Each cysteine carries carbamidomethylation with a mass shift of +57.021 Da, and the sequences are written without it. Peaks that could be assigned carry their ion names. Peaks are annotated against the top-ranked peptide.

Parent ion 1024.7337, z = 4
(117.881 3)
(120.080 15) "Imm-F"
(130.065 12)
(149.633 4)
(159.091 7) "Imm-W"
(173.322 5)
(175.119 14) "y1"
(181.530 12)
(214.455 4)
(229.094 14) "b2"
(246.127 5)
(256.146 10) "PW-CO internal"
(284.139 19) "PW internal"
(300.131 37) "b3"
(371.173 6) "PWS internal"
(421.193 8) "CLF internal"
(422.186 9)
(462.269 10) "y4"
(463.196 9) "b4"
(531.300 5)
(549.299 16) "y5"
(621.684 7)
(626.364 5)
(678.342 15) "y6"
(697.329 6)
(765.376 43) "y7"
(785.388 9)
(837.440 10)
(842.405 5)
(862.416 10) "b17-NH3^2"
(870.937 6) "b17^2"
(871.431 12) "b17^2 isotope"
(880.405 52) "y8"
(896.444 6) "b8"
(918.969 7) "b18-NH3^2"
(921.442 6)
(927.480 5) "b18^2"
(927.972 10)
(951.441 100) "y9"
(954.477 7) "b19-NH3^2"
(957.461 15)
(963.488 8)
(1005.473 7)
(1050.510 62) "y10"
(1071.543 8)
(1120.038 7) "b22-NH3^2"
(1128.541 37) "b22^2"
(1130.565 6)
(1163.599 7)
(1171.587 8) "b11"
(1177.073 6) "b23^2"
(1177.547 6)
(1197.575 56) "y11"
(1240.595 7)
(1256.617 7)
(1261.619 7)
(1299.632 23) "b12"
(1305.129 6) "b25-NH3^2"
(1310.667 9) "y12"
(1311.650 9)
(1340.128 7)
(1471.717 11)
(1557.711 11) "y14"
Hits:
1. NNAYPHKAGFAQPSGLSLASEDPWSCLFVADSESSTVR, 0.99
PTMs: only the fixed ones
Chemical formula: C179H267N49O60S
Backbone bonds with an ion: 21 of 37
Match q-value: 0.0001
Precursor neutral mass: 4094.906 Da
Order not fixed by the main ion series: P5-A8, G9-A11, P13-S17, A19-D22, S25-C26, S35-V37

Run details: Sample from Homo sapiens. Sample details: strain: HAP1; material: cells; genotype: ADO knockout, transfected with JUNB-FLAG plasmid; health: chronic myelogenous leukemia derived cell line; treatment: non-targeting control siRNA; dose: 25 nM siRNA; medium: IMDM; extract: JUNB-FLAG immunoprecipitation (Flag-Trap), Arg-C digest. Instrument = Orbitrap Eclipse; fragmentation = HCD.